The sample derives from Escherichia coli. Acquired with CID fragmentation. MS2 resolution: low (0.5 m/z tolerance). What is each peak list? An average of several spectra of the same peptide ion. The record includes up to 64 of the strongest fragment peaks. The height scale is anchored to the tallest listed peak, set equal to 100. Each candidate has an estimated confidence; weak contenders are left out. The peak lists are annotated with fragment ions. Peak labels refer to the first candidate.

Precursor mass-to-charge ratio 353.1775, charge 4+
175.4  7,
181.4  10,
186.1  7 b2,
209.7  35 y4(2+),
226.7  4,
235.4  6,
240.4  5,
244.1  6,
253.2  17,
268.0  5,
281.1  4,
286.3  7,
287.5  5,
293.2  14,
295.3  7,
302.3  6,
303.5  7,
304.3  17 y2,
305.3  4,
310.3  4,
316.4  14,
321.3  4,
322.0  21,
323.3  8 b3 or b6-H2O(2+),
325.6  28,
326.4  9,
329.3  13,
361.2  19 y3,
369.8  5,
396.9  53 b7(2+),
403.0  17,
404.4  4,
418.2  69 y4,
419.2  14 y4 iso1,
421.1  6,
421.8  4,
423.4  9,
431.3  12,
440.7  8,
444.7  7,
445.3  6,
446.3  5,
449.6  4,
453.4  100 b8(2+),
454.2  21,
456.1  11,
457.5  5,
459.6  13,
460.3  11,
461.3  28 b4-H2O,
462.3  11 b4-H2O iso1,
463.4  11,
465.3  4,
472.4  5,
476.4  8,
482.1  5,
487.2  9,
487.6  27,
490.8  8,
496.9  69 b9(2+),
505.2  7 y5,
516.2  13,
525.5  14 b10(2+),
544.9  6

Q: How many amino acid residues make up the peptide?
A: The peptide is 13 residues long.

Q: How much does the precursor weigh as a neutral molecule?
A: (m/z − 1.00728) × 4 = 1408.681 Da.

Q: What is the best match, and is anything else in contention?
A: ANHRPSELSGGER
Probability correct: 99%

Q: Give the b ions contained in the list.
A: b2, b7, b8, b9 and b10.